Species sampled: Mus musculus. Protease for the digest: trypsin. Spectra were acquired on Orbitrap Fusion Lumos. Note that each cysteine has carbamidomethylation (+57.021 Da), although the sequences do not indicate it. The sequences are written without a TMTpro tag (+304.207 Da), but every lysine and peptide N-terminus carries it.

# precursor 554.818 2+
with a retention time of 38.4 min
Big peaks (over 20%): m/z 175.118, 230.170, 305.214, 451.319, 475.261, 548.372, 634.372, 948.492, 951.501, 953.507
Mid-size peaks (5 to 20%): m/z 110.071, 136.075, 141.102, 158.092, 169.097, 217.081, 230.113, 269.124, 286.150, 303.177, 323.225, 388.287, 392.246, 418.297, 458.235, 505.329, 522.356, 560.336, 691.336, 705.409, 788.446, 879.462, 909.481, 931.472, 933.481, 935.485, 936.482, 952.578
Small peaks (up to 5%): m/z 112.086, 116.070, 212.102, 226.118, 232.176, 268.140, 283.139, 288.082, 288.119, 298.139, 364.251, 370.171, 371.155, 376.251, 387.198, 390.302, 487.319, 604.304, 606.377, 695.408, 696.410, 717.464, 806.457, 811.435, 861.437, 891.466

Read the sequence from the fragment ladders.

The precursor is at m/z 554.818, its charge is 2+, and its neutral mass is 1107.621 Da.

The y series goes from the C-terminus, and its starting value is water plus a proton (19.018):
y1 175.118: +156.100 = R
y2 303.177: +128.059 = Q
y4 475.261: +172.084 = a gap that could be A + T
y5 604.304: +129.043 = E
y6 691.336: +87.032 = S
Last y -> MH+ (whole peptide): 417.29 = L/I with the terminal +304.21

Series: b; read from: N-terminus; start: a proton (1.007):
b1 418.297: +417.290 = L/I with the terminal +304.21
b2 505.329: +87.032 = S
b3 634.372: +129.043 = E
b4 705.409: +71.037 = A
b5 806.457: +101.048 = T
From the last b ion to the whole peptide (MH+, less water): 284.16 = a gap that could be Q + R

The peptide assignment is LSEATQR, for which the calculated mass is 1107.621 Da. The mass differences alone cannot distinguish L from I.

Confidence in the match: 0.99
Peak identities:
- immonium R-NH3, 112.086
- y1-NH3, 158.092
- y1, 175.118
- y2-NH3, 286.150
- SEA internal, 288.119
- y2, 303.177
- intact tag, 305.214
- y3-NH3, 387.198
- a1, 390.302
- b1, 418.297
- y4-NH3, 458.235
- y4, 475.261
- b2-H2O, 487.319
- b2, 505.329
- y5, 604.304
- a3, 606.377
- b3, 634.372
- y6, 691.336
- b4, 705.409
- b5-H2O, 788.446
- b5, 806.457